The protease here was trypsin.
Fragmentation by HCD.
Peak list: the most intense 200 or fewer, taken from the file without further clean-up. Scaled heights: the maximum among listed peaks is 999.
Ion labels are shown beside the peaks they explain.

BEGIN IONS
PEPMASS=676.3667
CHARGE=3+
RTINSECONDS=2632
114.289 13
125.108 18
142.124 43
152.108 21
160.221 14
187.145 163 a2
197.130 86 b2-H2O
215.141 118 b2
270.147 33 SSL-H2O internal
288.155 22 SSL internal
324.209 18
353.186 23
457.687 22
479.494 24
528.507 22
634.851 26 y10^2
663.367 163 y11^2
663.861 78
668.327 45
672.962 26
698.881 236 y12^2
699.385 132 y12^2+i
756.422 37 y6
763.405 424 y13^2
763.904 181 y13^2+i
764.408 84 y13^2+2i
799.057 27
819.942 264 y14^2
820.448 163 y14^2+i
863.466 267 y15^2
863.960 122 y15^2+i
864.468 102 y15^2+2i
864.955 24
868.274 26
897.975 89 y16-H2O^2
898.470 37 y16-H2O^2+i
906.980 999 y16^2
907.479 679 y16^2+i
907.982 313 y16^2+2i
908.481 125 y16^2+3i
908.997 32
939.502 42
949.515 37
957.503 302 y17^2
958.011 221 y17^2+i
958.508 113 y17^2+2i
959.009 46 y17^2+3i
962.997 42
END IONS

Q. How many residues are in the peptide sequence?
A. 18 residues long.

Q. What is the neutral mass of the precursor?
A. The calculation (m/z − 1.00728) × 3 returns 2026.078 Da.

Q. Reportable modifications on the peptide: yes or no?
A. None to report.

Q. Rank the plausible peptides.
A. LTSSLEAGLQRDLLMHSR - very high, 99%

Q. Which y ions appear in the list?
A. y6, y10, y11, y12, y13, y14, y15, y16 and y17.

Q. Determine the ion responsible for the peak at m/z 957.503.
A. Identity of m/z 957.503: y17^2 - the last 17 residues (TSSLEAGLQRDLLMHSR), charge 2+.

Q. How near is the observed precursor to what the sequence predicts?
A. The expected m/z is 676.3616, making the error +7.5 ppm.